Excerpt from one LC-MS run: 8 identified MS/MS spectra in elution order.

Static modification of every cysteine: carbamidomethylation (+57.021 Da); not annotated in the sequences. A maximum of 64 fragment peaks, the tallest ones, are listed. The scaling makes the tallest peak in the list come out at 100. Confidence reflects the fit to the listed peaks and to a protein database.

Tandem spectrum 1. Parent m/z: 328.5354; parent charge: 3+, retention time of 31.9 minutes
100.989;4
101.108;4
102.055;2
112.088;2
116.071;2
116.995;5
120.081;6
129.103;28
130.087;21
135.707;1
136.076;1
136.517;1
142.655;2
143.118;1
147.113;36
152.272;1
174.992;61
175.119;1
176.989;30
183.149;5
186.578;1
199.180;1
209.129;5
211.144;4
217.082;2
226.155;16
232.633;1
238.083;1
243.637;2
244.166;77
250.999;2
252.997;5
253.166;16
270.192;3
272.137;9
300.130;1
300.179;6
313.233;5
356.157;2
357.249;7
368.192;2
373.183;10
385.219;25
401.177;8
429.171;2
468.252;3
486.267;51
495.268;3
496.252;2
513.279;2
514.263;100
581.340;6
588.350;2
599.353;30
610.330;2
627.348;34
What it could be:
1) IRDELLPK	confident, 99%
Calculated mass: 982.5811 Da
Intensity explained: 73%
From protein: Lysine--tRNA ligase (lysK, S6A0Z2)
Stretches of unproven order: I1-R2
Explained peaks: {"101.108": "imm. K", "102.055": "imm. E", "112.088": "imm. R-NH3", "129.103": "y1-H2O", "130.087": "y1-NH3", "147.113": "y1", "183.149": "internal-LP-CO", "211.144": "internal-LP", "226.155": "y2-H2O", "244.166": "y2", "253.166": "b2-NH3", "270.192": "b2", "272.137": "internal-RD", "357.249": "y3", "368.192": "b3-NH3", "385.219": "b3", "401.177": "internal-RDE", "486.267": "a4", "496.252": "b4-H2O", "514.263": "b4", "599.353": "a5", "627.348": "b5"}

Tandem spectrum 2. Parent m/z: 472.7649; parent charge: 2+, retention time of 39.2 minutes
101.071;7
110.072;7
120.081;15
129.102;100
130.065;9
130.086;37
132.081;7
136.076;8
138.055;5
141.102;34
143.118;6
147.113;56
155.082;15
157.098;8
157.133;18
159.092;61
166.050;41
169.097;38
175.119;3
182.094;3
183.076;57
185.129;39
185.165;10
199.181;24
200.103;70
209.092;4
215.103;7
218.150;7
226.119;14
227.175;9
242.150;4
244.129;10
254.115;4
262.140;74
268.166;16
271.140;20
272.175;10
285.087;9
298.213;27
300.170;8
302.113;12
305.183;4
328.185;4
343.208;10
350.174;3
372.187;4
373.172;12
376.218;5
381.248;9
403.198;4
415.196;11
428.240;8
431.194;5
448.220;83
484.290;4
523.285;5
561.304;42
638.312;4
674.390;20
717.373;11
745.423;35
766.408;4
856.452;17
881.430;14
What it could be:
1) AQALLWDK	confident, 99%
Calculated mass: 943.5127 Da
Intensity explained: 71%
From protein: ABC transporter permease (TPE_1913, S5ZP39)
Stretches of unproven order: A1-Q2
Explained peaks: {"101.071": "imm. Q", "129.102": "y1-H2O", "130.086": "y1-NH3", "147.113": "y1", "157.133": "internal-AL-CO", "159.092": "imm. W", "182.094": "b2-H2O", "183.076": "b2-NH3", "185.129": "internal-AL", "199.181": "internal-LL-CO", "200.103": "b2", "227.175": "internal-LL", "244.129": "y2-H2O", "254.115": "b3-NH3", "262.140": "y2", "271.140": "b3", "272.175": "internal-LW-CO", "298.213": "internal-ALL", "300.170": "internal-LW", "302.113": "internal-WD", "415.196": "internal-LWD", "428.240": "y7-H2O++", "431.194": "y3-NH3", "448.220": "y3", "484.290": "internal-ALLW", "561.304": "y4", "674.390": "y5", "745.423": "y6", "856.452": "y7-NH3"}

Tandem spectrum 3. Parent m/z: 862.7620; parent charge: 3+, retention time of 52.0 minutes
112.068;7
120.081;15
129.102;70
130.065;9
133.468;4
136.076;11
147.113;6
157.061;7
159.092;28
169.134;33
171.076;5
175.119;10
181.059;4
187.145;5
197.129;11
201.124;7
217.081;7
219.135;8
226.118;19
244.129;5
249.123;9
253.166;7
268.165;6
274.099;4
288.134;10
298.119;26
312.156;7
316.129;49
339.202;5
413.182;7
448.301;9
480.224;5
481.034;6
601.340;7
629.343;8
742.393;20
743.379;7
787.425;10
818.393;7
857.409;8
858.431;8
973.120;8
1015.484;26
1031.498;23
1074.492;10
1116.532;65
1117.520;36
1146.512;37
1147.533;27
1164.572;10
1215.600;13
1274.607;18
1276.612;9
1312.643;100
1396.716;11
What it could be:
1) LRDMIWTDDKPVTSADYAYGIR	probable, 90%
Calculated mass: 2585.2584 Da
Intensity explained: 50%
From protein: Oligopeptide ABC transporter substrate-bindingprotein (TPE_2092, S6A4N0)
Stretches of unproven order: L1-I5, W6-D8, S14-A15, Y17-I21
Explained peaks: {"136.076": "imm. Y", "159.092": "imm. W", "169.134": "internal-PV-CO", "175.119": "y1", "197.129": "internal-PV", "201.124": "internal-VT", "217.081": "internal-TD", "244.129": "internal-DK", "253.166": "b2-NH3", "288.134": "internal-WT", "629.343": "b5", "742.393": "y6", "857.409": "y7", "1015.484": "y9", "1031.498": "b8", "1116.532": "y10", "1146.512": "b9", "1215.600": "y11", "1274.607": "b10", "1312.643": "y12"}

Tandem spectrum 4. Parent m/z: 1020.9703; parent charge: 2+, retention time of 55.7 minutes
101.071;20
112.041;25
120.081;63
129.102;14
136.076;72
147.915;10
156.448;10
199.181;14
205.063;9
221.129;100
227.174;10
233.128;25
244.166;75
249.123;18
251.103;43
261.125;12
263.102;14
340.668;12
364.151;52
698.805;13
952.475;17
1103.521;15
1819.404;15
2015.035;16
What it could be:
1) TFDYSPYSQYVGM(ox)EIPK	probable, 90%
Calculated mass: 2039.9186 Da
Intensity explained: 79%
From protein: Alpha-2-macroglobulin domain-containing protein (TPE_2584, S6A540)
Stretches of unproven order: T1-F2, Y4-Q9, Y10-I15, P16-K17
Explained peaks: {"101.071": "imm. Q", "120.081": "imm. F", "129.102": "y1-H2O", "136.076": "imm. Y", "205.063": "internal-GM(ox)", "221.129": "a2", "233.128": "internal-PY-CO", "244.166": "y2", "249.123": "b2", "251.103": "internal-YS", "261.125": "internal-PY", "263.102": "internal-FD", "364.151": "b3", "952.475": "y8"}

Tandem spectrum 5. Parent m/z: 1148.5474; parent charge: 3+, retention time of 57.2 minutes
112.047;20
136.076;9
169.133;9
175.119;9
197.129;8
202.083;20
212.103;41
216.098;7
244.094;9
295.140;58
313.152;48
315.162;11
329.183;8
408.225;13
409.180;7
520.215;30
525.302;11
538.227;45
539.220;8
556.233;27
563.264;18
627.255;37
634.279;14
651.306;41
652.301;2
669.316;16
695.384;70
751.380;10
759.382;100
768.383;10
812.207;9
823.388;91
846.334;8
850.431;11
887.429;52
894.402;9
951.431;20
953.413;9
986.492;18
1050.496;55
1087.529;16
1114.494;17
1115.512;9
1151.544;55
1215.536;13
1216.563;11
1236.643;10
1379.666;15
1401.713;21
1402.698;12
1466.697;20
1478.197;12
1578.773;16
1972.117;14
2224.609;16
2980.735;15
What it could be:
1) ENPNTIVVAGGDNYQGTAISNLTYGAPVSAM(ox)M(ox)R	probable, 90%
Calculated mass: 3442.6133 Da
Intensity explained: 48%
From protein: 5'-nucleotidase (TPE_0395, S6A2R0)
Stretches of unproven order: E1-N2, P3-T5, V8-L22, A26-V28, S29-M32
Explained peaks: {"136.076": "imm. Y", "175.119": "y1", "216.098": "a2", "244.094": "b2", "313.152": "a3", "315.162": "internal-ISN", "525.302": "internal-PNTIV", "538.227": "b5-H2O", "556.233": "b5", "627.255": "y5", "651.306": "b6-H2O", "669.316": "b6", "759.382": "y7-CH4SO", "768.383": "b7", "850.431": "b8-NH3", "887.429": "y9-CH4SO", "894.402": "y8", "951.431": "y9", "1050.496": "y10-CH4SO", "1114.494": "y10", "1151.544": "y11-CH4SO", "1215.536": "y11"}

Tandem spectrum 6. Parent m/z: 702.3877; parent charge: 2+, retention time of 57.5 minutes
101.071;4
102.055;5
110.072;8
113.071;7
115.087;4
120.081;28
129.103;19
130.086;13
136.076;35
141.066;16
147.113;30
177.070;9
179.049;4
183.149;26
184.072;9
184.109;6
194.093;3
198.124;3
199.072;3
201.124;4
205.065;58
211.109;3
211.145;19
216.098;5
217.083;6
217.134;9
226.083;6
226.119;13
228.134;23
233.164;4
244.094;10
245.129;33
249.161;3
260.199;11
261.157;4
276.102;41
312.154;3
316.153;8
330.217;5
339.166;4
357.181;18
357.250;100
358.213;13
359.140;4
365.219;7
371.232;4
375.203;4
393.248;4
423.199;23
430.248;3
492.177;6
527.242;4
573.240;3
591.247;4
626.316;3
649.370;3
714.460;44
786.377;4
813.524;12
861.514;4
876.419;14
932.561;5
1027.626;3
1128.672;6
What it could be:
1) M(ox)GATDVVPFIPIK	confident, 99%
Calculated mass: 1402.7530 Da
Intensity explained: 66%
From protein: glutamate formimidoyltransferase (TPE_0827, S5ZYW3)
Stretches of unproven order: M1-G2, P8-I10
Explained peaks: {"120.081": "imm. F", "129.103": "y1-H2O", "130.086": "y1-NH3", "141.066": "b2-CH4SO", "147.113": "y1", "177.070": "a2", "183.149": "internal-IP-CO", "199.072": "internal-TD-H2O", "205.065": "b2", "211.145": "internal-IP", "217.083": "internal-TD", "217.134": "internal-PF-CO", "245.129": "internal-PF", "260.199": "y2", "276.102": "b3", "316.153": "internal-TDV", "357.250": "y3", "358.213": "internal-PFI", "359.140": "b4-H2O", "492.177": "b5", "573.240": "b6-H2O", "591.247": "b6", "626.316": "b7-CH4SO", "714.460": "y6", "813.524": "y7", "1027.626": "y9", "1128.672": "y10"}

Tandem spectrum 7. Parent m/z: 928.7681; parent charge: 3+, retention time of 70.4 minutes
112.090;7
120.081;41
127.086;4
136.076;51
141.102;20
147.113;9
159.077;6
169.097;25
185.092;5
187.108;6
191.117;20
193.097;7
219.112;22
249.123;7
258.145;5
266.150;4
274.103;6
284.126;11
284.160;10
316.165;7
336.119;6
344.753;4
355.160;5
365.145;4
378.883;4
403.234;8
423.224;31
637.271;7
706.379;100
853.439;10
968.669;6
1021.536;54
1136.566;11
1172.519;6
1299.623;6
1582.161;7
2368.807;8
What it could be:
1) AFANSYMLSADVSAGYDPAFPSVFEK	probable, 90%
Calculated mass: 2783.2789 Da
Intensity explained: 87%
From protein: M18 family aminopeptidase (TPE_1815, S6A8R5)
Stretches of unproven order: A1-F2, A3-G15, P18-A19, P21-V23, F24-E25
Explained peaks: {"120.081": "imm. F", "136.076": "imm. Y", "141.102": "internal-PA-CO", "147.113": "y1", "159.077": "internal-SA", "169.097": "internal-PA", "185.092": "internal-PS", "187.108": "internal-VS", "191.117": "a2", "219.112": "b2", "258.145": "y2-H2O", "266.150": "internal-PSV-H2O", "274.103": "internal-SAD", "284.126": "internal-DPA", "284.160": "internal-PSV", "316.165": "internal-PAF", "336.119": "internal-GYD", "365.145": "internal-NSY", "423.224": "y3", "637.271": "b6-NH3", "706.379": "y6", "853.439": "y7", "1021.536": "y9", "1136.566": "y10", "1299.623": "y11"}

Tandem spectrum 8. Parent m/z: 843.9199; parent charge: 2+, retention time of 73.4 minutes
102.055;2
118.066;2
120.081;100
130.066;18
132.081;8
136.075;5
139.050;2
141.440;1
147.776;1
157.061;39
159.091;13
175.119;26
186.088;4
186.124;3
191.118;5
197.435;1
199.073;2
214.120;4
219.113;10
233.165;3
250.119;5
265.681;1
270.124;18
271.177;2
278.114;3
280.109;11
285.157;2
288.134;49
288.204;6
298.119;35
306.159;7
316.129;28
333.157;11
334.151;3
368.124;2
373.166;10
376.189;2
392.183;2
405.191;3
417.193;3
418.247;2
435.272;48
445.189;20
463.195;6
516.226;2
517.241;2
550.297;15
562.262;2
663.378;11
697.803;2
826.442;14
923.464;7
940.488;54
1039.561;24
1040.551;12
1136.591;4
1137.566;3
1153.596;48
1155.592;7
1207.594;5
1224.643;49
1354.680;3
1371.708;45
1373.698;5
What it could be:
1) EWFANVNYIDFLR	confident, 99%
Calculated mass: 1685.8202 Da
Intensity explained: 80%
From protein: Tyrosine--tRNA ligase (tyrS, S6A1P5)
Stretches of unproven order: E1-W2
Explained peaks: {"102.055": "a1", "120.081": "imm. F", "136.075": "imm. Y", "159.091": "imm. W", "175.119": "y1", "186.088": "internal-AN", "186.124": "internal-NV-CO", "191.118": "internal-FA-CO", "214.120": "internal-NV", "219.113": "internal-FA", "250.119": "internal-NY-CO", "271.177": "y2-NH3", "278.114": "internal-NY", "285.157": "internal-ANV", "288.134": "a2", "288.204": "y2", "298.119": "b2-H2O", "316.129": "b2", "333.157": "internal-FAN", "376.189": "internal-IDF", "392.183": "internal-YID", "405.191": "internal-WFA", "418.247": "y3-NH3", "435.272": "y3", "445.189": "b3-H2O", "463.195": "b3", "516.226": "b4-H2O", "550.297": "y4", "663.378": "y5", "826.442": "y6", "923.464": "y7-NH3", "940.488": "y7", "1039.561": "y8", "1136.591": "y9-NH3", "1153.596": "y9", "1207.594": "y10-NH3", "1224.643": "y10", "1354.680": "y11-NH3", "1371.708": "y11"}

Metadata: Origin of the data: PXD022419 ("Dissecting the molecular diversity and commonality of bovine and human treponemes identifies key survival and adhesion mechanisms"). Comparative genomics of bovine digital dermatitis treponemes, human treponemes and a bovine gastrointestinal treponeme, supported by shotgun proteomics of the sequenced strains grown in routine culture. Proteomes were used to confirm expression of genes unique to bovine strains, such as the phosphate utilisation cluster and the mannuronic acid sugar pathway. Sample details: organism: Treponema pedis; material: cell pellet. Digested with trypsin. The mass spectrometer was Q Exactive.